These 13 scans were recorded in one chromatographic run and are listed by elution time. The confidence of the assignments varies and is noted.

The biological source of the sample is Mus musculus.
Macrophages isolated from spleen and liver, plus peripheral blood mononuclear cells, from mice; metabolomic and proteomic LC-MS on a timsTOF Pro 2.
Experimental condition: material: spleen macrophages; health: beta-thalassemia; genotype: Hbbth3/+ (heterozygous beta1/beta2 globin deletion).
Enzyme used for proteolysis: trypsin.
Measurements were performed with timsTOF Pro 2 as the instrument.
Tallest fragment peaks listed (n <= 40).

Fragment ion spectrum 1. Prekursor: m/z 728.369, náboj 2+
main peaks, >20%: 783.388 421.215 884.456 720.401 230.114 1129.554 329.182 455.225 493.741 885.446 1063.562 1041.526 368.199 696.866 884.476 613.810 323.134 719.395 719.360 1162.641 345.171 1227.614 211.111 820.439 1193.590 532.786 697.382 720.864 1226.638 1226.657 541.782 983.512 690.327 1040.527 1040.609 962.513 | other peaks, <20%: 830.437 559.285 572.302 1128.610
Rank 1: TQVSGVTPQHM[Oxidation]VR, 0.99
Mods: oxidation on M11; Intensity explained: 44%; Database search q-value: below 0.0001; Protein's organism: Mus musculus; Order not shown by the fragments: T1-Q2, P8-H10, M11-R13
Annotated peaks: {"y3+": 421.215, "y6+": 783.388, "y7+": 884.456, "y8+": 983.512, "y9+": 1040.527, "y11+": 1226.638, "y11++": 613.810, "b2+": 230.114, "b3+": 329.182, "b6+": 572.302, "y6-CH4SO+": 719.395, "y7-CH4SO+": 820.439, "y10-CH4SO+": 1063.562, "b5-H2O+": 455.225, "precursor-H2O++": 719.360}

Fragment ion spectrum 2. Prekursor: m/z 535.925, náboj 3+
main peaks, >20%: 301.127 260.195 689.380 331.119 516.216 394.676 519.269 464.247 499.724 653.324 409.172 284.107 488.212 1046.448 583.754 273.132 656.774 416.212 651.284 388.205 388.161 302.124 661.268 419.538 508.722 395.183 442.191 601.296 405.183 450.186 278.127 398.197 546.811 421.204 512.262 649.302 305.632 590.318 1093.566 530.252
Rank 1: YHSQYHTVAGSDIK, 0.99
Mods: none; Intensity explained: 46%; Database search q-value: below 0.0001; Protein's organism: Mus musculus; Order not shown by the fragments: Y1-H2, H6-T7, G10-D12, I13-K14
Annotated peaks: {"y2+": 260.195, "y5+": 519.269, "y6+": 590.318, "y7+": 689.380, "y9++": 464.247, "y12++": 653.324, "b2+": 301.127, "b3+": 388.161, "b4+": 516.216, "y11-NH3++": 601.296, "b5-H2O+": 661.268, "b7-H2O++": 450.186, "b8-H2O++": 499.724, "a2+": 273.132, "precursor-NH3+++": 530.252}

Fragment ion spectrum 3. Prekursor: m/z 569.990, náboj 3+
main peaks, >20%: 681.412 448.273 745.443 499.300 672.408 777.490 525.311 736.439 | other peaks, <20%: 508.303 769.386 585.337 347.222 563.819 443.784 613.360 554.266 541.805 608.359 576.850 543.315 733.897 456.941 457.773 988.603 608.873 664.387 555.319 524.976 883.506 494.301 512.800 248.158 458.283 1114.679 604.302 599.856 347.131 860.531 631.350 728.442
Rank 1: AM[Oxidation]QPILRPSIHTVTK, 0.90
Mods: oxidation on M2; Intensity explained: 41%; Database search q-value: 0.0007; Protein's organism: Mus musculus; Order not shown by the fragments: A1-M2, P4-I10, T14-K15
Annotated peaks: {"y2+": 248.158, "y3+": 347.222, "y4+": 448.273, "y5+": 585.337, "y12++": 681.412, "y13++": 745.443, "b3+": 347.131, "y12-H2O++": 672.408, "y13-H2O++": 736.439}

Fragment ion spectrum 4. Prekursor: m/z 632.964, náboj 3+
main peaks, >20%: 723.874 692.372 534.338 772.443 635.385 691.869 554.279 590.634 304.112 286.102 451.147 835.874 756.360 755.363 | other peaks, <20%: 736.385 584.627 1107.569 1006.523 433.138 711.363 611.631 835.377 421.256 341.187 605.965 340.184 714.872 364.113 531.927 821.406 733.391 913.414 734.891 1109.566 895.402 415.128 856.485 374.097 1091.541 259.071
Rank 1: SSEM[Oxidation]PELTSM[Oxidation]HTLFVR, 0.99
Mods: oxidation on M4 and oxidation on M10; Intensity explained: 63%; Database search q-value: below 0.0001; Protein's organism: Mus musculus; Order not shown by the fragments: S1-E3, P5-L7, S9-M10, F14-R16
Annotated peaks: {"y3+": 421.256, "y4+": 534.338, "y5+": 635.385, "y6+": 772.443, "y8+": 1006.523, "y9+": 1107.569, "y9++": 554.279, "y12++": 723.874, "y13+++": 531.927, "b3+": 304.112, "b4+": 451.147, "y12-CH4SO++": 691.869, "y12-H2O++": 714.872, "b3-H2O+": 286.102, "b4-H2O+": 433.138, "precursor-CH4SO+++": 611.631, "int. PEL": 340.184, "int. SEM[Oxidation]": 364.113, "y12-CH4SO++ 13C": 692.372}

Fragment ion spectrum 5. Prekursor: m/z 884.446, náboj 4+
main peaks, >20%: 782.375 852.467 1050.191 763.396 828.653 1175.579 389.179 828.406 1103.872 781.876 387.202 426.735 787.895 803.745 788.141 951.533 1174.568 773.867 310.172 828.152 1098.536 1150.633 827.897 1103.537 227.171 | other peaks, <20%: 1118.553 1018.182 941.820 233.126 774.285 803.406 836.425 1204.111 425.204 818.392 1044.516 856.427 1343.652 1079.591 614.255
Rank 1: LLC[Carbamidomethyl]PDNTWKPVTEYKEC[Carbamidomethyl]HLAQVPSHAVVSR, 0.60
Annotated peaks: {"y8+": 852.467, "y8++": 426.735, "y9+": 951.533, "y10+": 1079.591, "y11+": 1150.633, "y21++": 1204.111, "y27+++": 1050.191, "y27++++": 787.895, "y28+++": 1103.537, "y28++++": 827.897, "b2+": 227.171, "b3+": 387.202, "y15-H2O++": 836.425, "int. PDNTW": 614.255, "y27++++ 13C": 788.141, "y28++++ 13C": 828.152, "y28++++ 13C2": 828.406, "y28++++ 13C3": 828.653, "y28+++ 13C": 1103.872}

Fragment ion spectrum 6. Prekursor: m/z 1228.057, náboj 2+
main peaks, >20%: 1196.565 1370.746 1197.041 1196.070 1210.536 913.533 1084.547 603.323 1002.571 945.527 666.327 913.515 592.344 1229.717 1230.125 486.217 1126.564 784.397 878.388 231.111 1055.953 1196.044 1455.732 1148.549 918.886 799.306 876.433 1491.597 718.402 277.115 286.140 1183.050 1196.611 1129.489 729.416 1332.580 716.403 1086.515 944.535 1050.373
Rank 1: VVMALGDYM[Oxidation]GASC[Carbamidomethyl]HAC[Carbamidomethyl]IGGTNVR, 0.35 or VVM[Oxidation]ALGDYMGASC[Carbamidomethyl]HAC[Carbamidomethyl]IGGTNVR, 0.25
Annotated peaks under the best match: {"y6+": 603.323, "y7+": 716.403, "y8+": 876.433, "y10+": 1084.547}

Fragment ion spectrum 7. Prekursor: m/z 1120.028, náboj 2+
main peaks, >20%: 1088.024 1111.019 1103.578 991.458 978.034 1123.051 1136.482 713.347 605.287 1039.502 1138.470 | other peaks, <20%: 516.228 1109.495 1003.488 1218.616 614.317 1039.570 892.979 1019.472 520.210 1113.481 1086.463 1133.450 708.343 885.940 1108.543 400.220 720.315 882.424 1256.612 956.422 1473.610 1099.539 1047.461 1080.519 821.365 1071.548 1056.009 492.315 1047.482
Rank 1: EKPSYDTEADPSEGLM[Oxidation]NVLK, 0.90
Mods: oxidation on M16; Intensity explained: 47%; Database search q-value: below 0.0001; Protein's organism: Mus musculus; Order not shown by the fragments: E1-K2, P3-Y5, E8-A9, P11-K20
Annotated peaks: {"y10+": 1103.578, "y11+": 1218.616, "y18++": 991.458, "b5+": 605.287, "b6+": 720.315, "b7+": 821.365, "b10+": 1136.482, "precursor-CH4SO++": 1088.024, "precursor-H2O++": 1111.019}

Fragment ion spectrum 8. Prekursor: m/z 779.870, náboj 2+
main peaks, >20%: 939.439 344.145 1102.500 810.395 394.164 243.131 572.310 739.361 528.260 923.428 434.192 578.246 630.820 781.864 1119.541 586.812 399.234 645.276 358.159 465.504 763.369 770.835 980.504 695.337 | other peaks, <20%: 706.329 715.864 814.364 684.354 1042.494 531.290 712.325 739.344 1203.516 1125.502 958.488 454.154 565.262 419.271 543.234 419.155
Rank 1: VDELYEAYC[Carbamidomethyl]IQR, 0.90
Mods: carbamidomethylation on C9; Intensity explained: 36%; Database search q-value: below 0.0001; Protein's organism: Mus musculus; Order not shown by the fragments: V1-E3, Y8-R12
Annotated peaks: {"y5+": 739.361, "y6+": 810.395, "y7+": 939.439, "y8+": 1102.500, "b3+": 344.145, "y3-NH3+": 399.234, "int. DEL": 358.159}

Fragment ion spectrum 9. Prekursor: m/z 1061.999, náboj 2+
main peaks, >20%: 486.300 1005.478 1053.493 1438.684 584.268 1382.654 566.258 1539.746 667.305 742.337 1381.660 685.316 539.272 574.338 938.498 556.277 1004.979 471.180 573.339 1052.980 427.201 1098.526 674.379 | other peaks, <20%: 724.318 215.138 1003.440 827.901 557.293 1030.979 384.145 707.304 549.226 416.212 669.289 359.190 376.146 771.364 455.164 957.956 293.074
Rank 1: NPDGSITGPWC[Carbamidomethyl]YTTSPTLR, 0.99
Mods: carbamidomethylation on C11; Intensity explained: 70%; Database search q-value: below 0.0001; Protein's organism: Bos taurus; Order not shown by the fragments: P2-G4, P9-W10, Y12-T13, P16-R19
Annotated peaks: {"y4+": 486.300, "y5+": 573.339, "y6+": 674.379, "y8+": 938.498, "y9+": 1098.526, "y11+": 1381.660, "y12+": 1438.684, "y13+": 1539.746, "y18++": 1004.979, "b4+": 384.145, "b5+": 471.180, "b6+": 584.268, "b7+": 685.316, "b8+": 742.337, "b6-H2O+": 566.258, "b7-H2O+": 667.305, "b8-H2O+": 724.318, "a6+": 556.277, "precursor-H2O++": 1052.980, "precursor-NH3++": 1053.493, "int. IT": 215.138, "y11+ 13C": 1382.654}

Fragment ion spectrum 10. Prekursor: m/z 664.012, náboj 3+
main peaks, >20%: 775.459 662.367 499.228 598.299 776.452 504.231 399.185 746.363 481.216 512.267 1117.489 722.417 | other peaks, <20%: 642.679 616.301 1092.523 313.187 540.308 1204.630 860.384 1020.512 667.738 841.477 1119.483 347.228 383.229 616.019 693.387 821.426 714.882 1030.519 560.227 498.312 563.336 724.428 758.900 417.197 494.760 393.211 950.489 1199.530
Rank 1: M[Oxidation]VGGIAQIIAAQEEM[Oxidation]LRK, 0.90
Mods: oxidation on M1 and oxidation on M15; Intensity explained: 13%; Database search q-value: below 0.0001; Protein's organism: Mus musculus; Order not shown by the fragments: M1-I5, A6-I8, I9-A10, A11-Q12, M15-K18
Annotated peaks: {"y4+": 563.336, "y6+": 821.426, "y8+": 1020.512, "y10+": 1204.630, "y13++": 758.900, "y12-NH3++": 714.882, "b8-CH4SO+": 722.417}
Probable second peptide in the scan: FVDHVFDEQVIDSLTVK (3+), giving y3+ 347.228, b4+ 499.228, b5+ 598.299, y6+ 662.367, y7+ 775.459, b9+ 1117.489

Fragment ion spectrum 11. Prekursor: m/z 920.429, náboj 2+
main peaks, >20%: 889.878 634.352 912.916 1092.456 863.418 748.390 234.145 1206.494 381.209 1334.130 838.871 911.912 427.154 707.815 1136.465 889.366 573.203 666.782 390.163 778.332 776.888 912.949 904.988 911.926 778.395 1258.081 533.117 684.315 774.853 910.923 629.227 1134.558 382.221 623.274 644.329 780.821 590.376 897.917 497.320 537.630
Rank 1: DGDRFWWENPGVFSK, 0.90
Mods: none; Intensity explained: 31%; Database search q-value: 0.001; Protein's organism: Mus musculus; Order not shown by the fragments: D1-D3, R4-E8, P10-V12, S14-K15
Annotated peaks: {"y2+": 234.145, "y3+": 381.209, "y6+": 634.352, "y7+": 748.390, "y12++": 776.888, "b8+": 1092.456, "b9+": 1206.494, "b4-NH3+": 427.154, "b14-NH3++": 838.871, "precursor-NH3++": 911.912}

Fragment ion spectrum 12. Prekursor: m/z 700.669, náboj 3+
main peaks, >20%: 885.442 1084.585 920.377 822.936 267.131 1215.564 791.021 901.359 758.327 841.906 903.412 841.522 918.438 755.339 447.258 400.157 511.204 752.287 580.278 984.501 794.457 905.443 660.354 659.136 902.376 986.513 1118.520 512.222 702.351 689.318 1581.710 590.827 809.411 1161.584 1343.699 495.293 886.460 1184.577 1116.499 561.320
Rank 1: TPQDSPMYPVVPVHLDGTF, 0.90
Mods: none; Intensity explained: 31%; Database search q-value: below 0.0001; Order not shown by the fragments: T1-M7, P9-V10, P12-V13, H14-G17, T18-F19
Annotated peaks: {"y2+": 267.131, "y6+": 689.318, "y8+": 885.442, "y9+": 984.501, "y11++": 590.827, "y12+": 1343.699, "b8+": 920.377, "b10+": 1116.499, "b11+": 1215.564, "b5-H2O+": 511.204, "b8-H2O+": 902.376}

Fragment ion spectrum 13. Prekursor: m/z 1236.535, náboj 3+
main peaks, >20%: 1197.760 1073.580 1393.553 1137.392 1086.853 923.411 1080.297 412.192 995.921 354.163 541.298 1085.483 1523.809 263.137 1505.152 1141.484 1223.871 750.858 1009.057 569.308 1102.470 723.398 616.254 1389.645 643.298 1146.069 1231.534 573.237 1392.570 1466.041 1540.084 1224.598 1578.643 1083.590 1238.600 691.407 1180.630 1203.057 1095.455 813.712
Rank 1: NEALINDIM[Oxidation]EDLDTNQDNQLSFEEC[Carbamidomethyl]MM[Oxidation]LMAK, 0.20 or NEALINDIM[Oxidation]EDLDTNQDNQLSFEEC[Carbamidomethyl]MMLM[Oxidation]AK, 0.20 or NEALINDIM[Oxidation]EDLDTNQDNQLSFEEC[Carbamidomethyl]M[Oxidation]MLMAK, 0.15
Annotated peaks under the best match: {"y11+": 1392.570, "y16++": 995.921, "b5+": 541.298}